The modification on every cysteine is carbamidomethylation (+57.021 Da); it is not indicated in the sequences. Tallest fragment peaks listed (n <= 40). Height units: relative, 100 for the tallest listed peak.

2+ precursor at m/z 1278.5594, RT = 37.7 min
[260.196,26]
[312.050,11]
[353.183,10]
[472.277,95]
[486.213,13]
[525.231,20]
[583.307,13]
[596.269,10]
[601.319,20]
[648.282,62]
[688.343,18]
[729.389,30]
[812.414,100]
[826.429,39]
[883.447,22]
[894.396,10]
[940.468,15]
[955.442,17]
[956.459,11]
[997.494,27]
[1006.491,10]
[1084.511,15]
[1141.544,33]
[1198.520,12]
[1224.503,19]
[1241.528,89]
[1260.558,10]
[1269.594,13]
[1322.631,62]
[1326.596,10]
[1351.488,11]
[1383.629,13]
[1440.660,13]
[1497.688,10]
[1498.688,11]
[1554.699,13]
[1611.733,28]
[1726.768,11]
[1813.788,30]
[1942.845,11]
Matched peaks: {"260.196": "y(2)", "472.277": "y(4)", "601.319": "y(5)", "729.389": "y(7)", "826.429": "y(8)", "883.447": "y(9)", "940.468": "y(10)", "997.494": "y(11)", "1084.511": "y(12)", "1141.544": "y(13)", "1269.594": "y(15)", "1383.629": "y(17)", "1440.660": "y(18)", "1497.688": "y(19)", "1554.699": "y(20)", "1611.733": "y(21)", "1726.768": "y(22)", "1813.788": "y(23)", "1942.845": "y(24)", "486.213": "b(4)", "583.307": "y(5)-H2O", "353.183": "b(3)-H2O", "525.231": "b(5)-H2O", "596.269": "b(6)-H2O", "1498.688": "y(19) isotope"}
Candidate: ELQDGAESN[Deamidated]GGGGGGGAGSGGGPGAEPDLK
Conf.: secure
Modified residues: deamidation on N9
Elemental formula: C101H158N32O46
Calculated monoisotopic mass: 2555.1008 Da
Precursor error: +1.3 ppm
Intensity explained: 54%
From protein: AT-rich interactive domain-containing protein 1A (ARID1A, O14497)
Residues: 72-101
Protein's organism: Homo sapiens
Observed mass: 2555.104 Da

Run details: Source species: Homo sapiens. Sample details: run type: fraction series; material: cell lysate tryptic digest; method: 2D SCX-RP UHPLC-MS/MS, short gradients; fraction: SCX flow-through. Digest: trypsin. Fragmentation | HCD.